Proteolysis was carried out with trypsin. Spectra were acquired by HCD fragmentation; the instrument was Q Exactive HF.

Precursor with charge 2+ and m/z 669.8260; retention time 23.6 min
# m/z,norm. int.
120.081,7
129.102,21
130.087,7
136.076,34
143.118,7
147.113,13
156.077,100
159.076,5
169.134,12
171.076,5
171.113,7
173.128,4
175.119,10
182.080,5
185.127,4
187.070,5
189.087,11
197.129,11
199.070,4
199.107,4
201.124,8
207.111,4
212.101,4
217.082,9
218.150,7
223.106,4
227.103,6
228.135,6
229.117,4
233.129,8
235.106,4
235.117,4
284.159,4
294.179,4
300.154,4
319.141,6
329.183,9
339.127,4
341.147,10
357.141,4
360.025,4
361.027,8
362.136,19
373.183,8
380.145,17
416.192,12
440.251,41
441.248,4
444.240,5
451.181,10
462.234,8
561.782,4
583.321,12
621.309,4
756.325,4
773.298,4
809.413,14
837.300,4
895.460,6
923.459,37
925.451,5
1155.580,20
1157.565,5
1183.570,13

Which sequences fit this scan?
TDRPLPENPYH, 0.99

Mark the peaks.
156.077 y1
923.459 b8
136.076 Imm-Y
1155.580 a10
809.413 b7
1183.570 b10
583.321 b5
416.192 y3
189.087 a2
341.147 internal PEN
217.082 b2
373.183 b3
462.234 b8²⁺
319.141 y2
227.103 internal PE
895.460 a8
199.107 internal PE-CO
756.325 y6
561.782 y9²⁺
199.070 b2-H2O
212.101 internal NP

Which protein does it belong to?
NADH dehydrogenase [ubiquinone] 1 alpha subcomplex subunit 8 (Ndufa8, Q9DCJ5), residues 133 to 143.

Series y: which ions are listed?
y1, y2, y3, y6 and y9.

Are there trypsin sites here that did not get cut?
No.